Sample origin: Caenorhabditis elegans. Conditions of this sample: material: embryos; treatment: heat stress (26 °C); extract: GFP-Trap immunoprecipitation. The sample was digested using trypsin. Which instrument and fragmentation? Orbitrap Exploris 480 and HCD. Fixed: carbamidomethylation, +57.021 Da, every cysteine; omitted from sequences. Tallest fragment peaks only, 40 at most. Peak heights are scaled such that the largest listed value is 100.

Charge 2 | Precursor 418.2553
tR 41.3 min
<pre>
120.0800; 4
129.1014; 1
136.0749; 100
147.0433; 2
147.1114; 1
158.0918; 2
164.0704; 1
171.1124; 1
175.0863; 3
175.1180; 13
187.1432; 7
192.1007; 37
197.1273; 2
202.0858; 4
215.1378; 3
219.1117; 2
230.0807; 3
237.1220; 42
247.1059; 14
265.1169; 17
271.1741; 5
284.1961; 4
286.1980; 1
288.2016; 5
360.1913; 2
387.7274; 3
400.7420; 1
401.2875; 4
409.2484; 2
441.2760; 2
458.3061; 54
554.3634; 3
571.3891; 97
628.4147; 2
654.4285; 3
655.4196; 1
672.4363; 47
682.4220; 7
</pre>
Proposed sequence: YTLGLLR
Est. probability: 0.99
Mods: none
Calculated mass: 834.4963 Da
Bonds covered: 6 of 6
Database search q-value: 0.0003
Source protein: F-box C protein (fbxc-51, Q9N4X2)
Neutral mass: 834.496 Da
Residues whose order the peaks leave open: none
Ions assigned: 175.1180 = y1; 288.2016 = y2; 401.2875 = y3; 458.3061 = y4; 571.3891 = y5; 286.1980 = y5²⁺; 672.4363 = y6; 265.1169 = b2; 158.0918 = y1-NH3; 271.1741 = y2-NH3; 441.2760 = y4-NH3; 554.3634 = y5-NH3; 654.4285 = y6-H2O; 247.1059 = b2-H2O; 360.1913 = b3-H2O; 237.1220 = a2; 409.2484 = precursor-H2O²⁺; 171.1124 = int(LG); 187.1432 = int(TL-CO); 197.1273 = int(TL-H2O); 215.1378 = int(TL); 284.1961 = int(LGL); 136.0749 = imm. Y